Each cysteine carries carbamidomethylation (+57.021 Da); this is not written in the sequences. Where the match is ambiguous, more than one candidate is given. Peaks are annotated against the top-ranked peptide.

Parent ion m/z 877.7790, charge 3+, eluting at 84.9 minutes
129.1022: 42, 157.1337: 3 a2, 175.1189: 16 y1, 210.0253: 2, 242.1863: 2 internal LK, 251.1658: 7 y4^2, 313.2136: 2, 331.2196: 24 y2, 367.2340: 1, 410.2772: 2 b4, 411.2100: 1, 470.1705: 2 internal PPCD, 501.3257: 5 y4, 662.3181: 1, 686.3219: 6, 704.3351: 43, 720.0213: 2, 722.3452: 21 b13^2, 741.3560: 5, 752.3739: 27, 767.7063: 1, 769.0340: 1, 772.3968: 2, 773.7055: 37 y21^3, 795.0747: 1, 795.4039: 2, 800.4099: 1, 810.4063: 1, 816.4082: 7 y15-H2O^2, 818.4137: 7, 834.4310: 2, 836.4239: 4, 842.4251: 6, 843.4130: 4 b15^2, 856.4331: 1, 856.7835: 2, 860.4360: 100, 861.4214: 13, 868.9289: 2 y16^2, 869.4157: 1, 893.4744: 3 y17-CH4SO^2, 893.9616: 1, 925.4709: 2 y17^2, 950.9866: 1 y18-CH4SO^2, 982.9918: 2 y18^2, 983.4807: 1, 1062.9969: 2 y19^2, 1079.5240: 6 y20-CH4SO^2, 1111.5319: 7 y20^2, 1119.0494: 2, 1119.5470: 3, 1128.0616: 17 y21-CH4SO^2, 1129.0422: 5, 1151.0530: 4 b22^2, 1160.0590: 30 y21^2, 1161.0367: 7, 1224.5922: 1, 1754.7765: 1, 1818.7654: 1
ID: ALKPPCDLSM[Oxidation]QSVEIAGTTDGIRR
Assignment confidence: 90%
Modifications: oxidation on M10
Chemical formula: C109H187N33O38S2
Theoretical neutral mass: 2630.3156 Da
Cleavages seen: 11 of 23
Observed mass: 2630.315 Da
Residues whose order the peaks leave open: A1-K3, S9-V13, E14-I15, A16-D20, G21-I22

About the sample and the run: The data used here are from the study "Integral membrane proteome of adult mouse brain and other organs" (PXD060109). This one is from Mus musculus. Experimental condition: genotype: wild type; material: heart; extract: integral membrane fraction (carbonate-extracted); time: adult. Proteolysis was carried out with trypsin.